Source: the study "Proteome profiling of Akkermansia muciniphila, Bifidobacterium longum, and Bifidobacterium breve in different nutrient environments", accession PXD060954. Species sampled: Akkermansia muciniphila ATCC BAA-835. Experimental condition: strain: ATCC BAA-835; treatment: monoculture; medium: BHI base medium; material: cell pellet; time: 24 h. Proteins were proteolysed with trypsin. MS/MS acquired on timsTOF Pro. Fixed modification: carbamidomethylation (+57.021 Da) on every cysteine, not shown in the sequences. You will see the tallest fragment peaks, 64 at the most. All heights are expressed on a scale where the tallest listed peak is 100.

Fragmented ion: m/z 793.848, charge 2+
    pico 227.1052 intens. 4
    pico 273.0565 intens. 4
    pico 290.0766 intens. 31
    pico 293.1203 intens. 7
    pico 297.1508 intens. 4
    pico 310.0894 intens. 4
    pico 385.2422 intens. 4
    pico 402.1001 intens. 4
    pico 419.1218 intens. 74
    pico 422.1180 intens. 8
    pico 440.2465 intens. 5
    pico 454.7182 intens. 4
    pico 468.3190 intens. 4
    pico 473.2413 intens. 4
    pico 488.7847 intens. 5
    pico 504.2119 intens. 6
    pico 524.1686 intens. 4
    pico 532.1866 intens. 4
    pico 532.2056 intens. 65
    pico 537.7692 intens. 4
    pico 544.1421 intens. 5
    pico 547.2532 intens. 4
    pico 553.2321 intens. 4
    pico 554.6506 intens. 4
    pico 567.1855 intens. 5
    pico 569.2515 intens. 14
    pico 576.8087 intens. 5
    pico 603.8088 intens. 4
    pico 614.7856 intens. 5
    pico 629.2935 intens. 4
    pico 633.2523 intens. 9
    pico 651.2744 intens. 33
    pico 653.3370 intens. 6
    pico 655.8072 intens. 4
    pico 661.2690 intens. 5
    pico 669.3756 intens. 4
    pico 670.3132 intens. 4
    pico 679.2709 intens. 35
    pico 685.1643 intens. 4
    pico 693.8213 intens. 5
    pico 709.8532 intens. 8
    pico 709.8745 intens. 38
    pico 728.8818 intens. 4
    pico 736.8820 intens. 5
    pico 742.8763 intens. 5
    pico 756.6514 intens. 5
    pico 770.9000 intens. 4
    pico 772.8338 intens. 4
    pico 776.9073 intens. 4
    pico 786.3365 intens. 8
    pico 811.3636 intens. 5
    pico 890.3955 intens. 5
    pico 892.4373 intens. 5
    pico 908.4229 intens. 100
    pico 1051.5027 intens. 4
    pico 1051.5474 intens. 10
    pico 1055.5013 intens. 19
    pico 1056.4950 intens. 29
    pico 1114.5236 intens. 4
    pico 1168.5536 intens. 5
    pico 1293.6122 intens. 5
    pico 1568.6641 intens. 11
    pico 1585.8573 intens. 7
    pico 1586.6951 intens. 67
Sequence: CEEIFPLESCFR (confident, 99%)
PTMs: only the fixed ones
Elemental formula: C69H103N17O22S2
Monoisotopic mass: 1585.6905 Da
Intensity explained: 59%
Cleavages seen: 6 of 11
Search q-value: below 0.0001
Protein: Uncharacterized protein (Amuc_1843, B2UN49)
Taxon: Akkermansia muciniphila
Observed mass: 1585.681 Da
Order taken from the database: C1-E2, L7-E8, S9-R12
Assignments:
908.4229: y7
419.1218: b3
1586.6951: precursor
532.2056: b4
679.2709: b5
651.2744: a5
290.0766: b2
1055.5013: y8
569.2515: y4
504.2119: a4
811.3636: y6
661.2690: b5-H2O
454.7182: y7++